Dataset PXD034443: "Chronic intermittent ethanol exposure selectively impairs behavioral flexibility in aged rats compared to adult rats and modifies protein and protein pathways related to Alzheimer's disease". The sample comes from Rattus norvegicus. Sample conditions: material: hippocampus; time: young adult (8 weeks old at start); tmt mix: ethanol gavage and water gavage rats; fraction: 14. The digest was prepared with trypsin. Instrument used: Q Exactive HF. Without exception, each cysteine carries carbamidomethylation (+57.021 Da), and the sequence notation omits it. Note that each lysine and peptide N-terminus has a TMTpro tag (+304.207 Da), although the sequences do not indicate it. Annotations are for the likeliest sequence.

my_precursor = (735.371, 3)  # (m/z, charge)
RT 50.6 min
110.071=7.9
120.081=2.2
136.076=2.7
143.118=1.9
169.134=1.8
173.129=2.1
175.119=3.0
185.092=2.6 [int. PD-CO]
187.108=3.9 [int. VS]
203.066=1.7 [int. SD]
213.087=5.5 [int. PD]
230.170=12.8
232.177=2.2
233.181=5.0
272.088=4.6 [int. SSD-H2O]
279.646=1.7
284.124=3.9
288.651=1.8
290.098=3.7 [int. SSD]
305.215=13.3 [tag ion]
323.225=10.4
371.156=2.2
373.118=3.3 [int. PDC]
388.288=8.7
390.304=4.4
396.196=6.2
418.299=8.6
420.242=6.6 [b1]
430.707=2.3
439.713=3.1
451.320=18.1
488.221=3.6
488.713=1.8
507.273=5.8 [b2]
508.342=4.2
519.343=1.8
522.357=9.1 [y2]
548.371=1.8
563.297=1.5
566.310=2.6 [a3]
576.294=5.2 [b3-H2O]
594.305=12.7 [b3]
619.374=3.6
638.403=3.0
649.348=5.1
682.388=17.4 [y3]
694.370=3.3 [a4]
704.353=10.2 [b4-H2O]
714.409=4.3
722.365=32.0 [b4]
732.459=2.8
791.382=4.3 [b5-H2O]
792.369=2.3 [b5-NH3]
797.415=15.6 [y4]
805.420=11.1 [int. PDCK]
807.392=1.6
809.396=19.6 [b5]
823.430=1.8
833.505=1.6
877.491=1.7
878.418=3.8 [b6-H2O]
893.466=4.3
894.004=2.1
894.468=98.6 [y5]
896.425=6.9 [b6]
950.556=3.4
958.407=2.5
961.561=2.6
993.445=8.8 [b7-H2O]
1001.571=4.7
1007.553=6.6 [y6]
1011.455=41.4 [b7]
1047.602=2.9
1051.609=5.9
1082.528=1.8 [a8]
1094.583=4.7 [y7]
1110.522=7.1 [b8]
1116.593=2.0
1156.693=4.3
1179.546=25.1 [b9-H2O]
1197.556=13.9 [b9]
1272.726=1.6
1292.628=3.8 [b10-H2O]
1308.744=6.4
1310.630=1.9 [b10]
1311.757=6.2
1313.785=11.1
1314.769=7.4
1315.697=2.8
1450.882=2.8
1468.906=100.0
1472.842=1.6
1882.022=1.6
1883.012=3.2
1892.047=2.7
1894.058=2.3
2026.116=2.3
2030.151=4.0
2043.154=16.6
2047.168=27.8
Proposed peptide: DSSQSSDVSLPDCKA
Estimated probability: 99%
Mods: only the fixed ones
Monoisotopic mass: 2203.0924 Da
Matched intensity: 52%
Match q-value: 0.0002
Measured neutral mass: 2203.091 Da
Probably mixed in: INSITVDNCKK, charge 3, m/z 735.43; its peaks: y1 451.320, b3 619.374, b4 732.459, b5 833.505, b7 1047.602, y5 1272.726, y7 1472.842